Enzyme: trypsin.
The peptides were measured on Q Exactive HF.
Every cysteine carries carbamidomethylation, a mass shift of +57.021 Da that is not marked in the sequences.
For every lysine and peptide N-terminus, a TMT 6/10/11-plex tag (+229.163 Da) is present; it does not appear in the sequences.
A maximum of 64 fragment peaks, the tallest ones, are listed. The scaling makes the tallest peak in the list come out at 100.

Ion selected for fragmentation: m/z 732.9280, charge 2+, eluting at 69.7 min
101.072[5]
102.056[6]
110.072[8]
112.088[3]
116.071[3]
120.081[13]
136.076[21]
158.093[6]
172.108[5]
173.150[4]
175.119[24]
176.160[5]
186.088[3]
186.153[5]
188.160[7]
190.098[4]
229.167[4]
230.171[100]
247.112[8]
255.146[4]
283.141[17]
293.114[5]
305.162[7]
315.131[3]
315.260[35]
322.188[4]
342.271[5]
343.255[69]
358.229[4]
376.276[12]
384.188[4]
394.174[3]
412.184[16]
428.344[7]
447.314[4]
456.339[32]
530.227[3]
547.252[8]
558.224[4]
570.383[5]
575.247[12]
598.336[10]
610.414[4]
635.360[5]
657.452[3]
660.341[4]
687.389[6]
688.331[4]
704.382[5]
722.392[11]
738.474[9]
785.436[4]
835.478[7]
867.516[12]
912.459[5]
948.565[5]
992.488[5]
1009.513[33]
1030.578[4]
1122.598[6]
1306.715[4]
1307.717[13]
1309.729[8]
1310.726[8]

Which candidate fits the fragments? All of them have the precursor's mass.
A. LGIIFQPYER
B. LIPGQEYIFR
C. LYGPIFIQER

It's B: LIPGQEYIFR.

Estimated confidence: 0.99
Explained peaks: y1 at 175.12 | y2 at 322.19 | y4 at 598.34 | y7 at 912.46 | y8 at 1009.51 | y9 at 1122.60 | b1 at 343.26 | b2 at 456.34 | b4 at 610.41 | b5 at 738.47 | b6 at 867.52 | b7 at 1030.58 | y1-NH3 at 158.09 | y2-NH3 at 305.16 | y8-NH3 at 992.49 | a1 at 315.26 | a2 at 428.34 | internal GQ at 186.09 | internal PGQ at 283.14 | internal EY at 293.11 | internal GQE at 315.13 | internal PGQE at 412.18 | internal PGQEY at 575.25 | internal PGQEYI at 688.33 | Imm-Q at 101.07 | Imm-E at 102.06 | Imm-R-NH3 at 112.09 | Imm-F at 120.08 | Imm-Y at 136.08 | tag ion at 230.17